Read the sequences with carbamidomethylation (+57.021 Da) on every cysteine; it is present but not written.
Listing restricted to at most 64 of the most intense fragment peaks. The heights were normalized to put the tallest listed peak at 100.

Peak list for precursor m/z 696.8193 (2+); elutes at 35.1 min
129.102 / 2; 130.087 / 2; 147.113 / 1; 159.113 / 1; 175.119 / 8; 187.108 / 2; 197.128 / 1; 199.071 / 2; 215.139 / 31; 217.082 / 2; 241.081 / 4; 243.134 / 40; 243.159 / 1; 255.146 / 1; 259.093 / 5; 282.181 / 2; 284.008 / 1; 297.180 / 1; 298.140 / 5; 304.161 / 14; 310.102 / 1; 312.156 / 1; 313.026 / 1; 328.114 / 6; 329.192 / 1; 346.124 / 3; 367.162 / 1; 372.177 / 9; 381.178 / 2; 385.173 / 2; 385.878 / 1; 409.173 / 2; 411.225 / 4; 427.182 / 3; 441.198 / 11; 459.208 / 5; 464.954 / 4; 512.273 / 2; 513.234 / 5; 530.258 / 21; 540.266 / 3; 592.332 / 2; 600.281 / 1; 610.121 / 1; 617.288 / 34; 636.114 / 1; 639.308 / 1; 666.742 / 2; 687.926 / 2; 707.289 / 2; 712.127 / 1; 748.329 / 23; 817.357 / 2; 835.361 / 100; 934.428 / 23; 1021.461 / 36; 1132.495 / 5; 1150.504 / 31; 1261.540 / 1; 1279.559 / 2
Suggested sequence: LEESVSMSPEER
Conf.: near certain, 99%
Modified residues: none | Elemental formula: C56H93N15O24S | Error: +0.1 ppm | Explained intensity: 88% | Cleavages seen: 9 of 11 | Source protein: Ubiquitin carboxyl-terminal hydrolase isozyme L3 (UCHL3, P15374) | Position in protein: 123-134 | Taxon: Homo sapiens | Neutral mass: 1391.624 Da
Peak annotations: [(159.113, "SV-CO internal"), (175.119, "y1"), (187.108, "SV internal"), (199.071, "ES-H2O internal"), (215.139, "a2"), (217.082, "ES internal"), (241.081, "EE-H2O internal"), (243.134, "b2"), (259.093, "EE internal"), (304.161, "y2"), (328.114, "EES-H2O internal"), (346.124, "EES internal"), (372.177, "b3"), (441.198, "b4-H2O"), (459.208, "b4"), (513.234, "y4-NH3"), (530.258, "y4"), (540.266, "b5-H2O"), (617.288, "y5"), (748.329, "y6"), (817.357, "y7-H2O"), (835.361, "y7"), (934.428, "y8"), (1021.461, "y9"), (1132.495, "y10-H2O"), (1150.504, "y10"), (1261.540, "y11-H2O")]

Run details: The sample analysed here came from Homo sapiens. Method used for fragmentation: HCD.